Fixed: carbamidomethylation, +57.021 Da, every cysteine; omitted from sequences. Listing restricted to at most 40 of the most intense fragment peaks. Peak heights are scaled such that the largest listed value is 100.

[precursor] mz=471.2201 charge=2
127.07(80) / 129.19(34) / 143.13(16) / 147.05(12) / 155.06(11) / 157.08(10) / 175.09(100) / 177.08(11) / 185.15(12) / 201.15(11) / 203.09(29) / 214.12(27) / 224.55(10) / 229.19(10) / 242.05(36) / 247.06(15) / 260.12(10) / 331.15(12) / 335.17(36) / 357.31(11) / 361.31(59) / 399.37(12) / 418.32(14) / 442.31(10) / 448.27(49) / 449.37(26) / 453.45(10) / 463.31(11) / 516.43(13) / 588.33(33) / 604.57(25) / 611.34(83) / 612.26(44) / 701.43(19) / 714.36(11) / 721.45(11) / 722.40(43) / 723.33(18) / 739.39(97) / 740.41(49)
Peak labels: 335.17 y2 +CR, 448.27 y3 +L, 611.34 y4 +Y, 739.39 y5 +Q, 203.09 b2 +AM, 331.15 b3 +Q, 157.08 y1-H2O, 185.15 b2-H2O, 175.09 y1 or a2, 612.26 y4 13C, 740.41 y5 13C
Interpretation: AMQYLCR
Estimated confidence: 0.99
Formula: C39H64N12O11S2; Monoisotopic mass: 940.4259 Da; Error: -0.3 ppm; Share of listed intensity explained: 46%; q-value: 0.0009; Precursor neutral mass: 940.426 Da; Order not shown by the fragments: A1-M2, C6-R7

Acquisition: Protease used: trypsin. Spectra were recorded on Orbitrap Fusion using HCD fragmentation. The fragment scans are low resolution (about ±0.5 m/z).